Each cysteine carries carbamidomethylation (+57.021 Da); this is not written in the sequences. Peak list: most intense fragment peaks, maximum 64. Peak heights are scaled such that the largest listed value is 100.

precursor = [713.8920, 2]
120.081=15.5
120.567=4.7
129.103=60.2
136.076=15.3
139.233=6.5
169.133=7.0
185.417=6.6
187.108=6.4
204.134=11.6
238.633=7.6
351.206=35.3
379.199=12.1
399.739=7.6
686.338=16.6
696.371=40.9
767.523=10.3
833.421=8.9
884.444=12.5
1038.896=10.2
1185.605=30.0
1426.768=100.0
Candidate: KLTSLGMPTFFGK, 0.90
Modified residues: none; Molecular formula: C67H107N15O17S; Precursor error: +0.3 ppm; Matched intensity: 50%; Bonds covered: 5 of 12; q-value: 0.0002; Source protein: non-specific serine/threonine protein kinase (LOC113497658, A0A7E5VXX4); Location: 105-117; Neutral mass: 1425.769 Da
Marked peaks: 120.081 is immonium F, 129.103 is y1-H2O, 187.108 is y2-NH3, 204.134 is y2, 351.206 is y3, 696.371 is y6, 884.444 is y8, 1185.605 is y11

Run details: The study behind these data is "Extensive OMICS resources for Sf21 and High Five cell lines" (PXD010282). Organisms in this study: Spodoptera frugiperda and Trichoplusia ni. Experimental condition: strain: High Five; material: cells; extract: tryptic peptides, high pH reversed-phase prefractionated; method: MaxQuant Andromeda peak list, HCD FTMS. Proteolysis was carried out with trypsin. Multiply charged fragments may be listed at their singly charged m/z, since the data were charge-deconvoluted.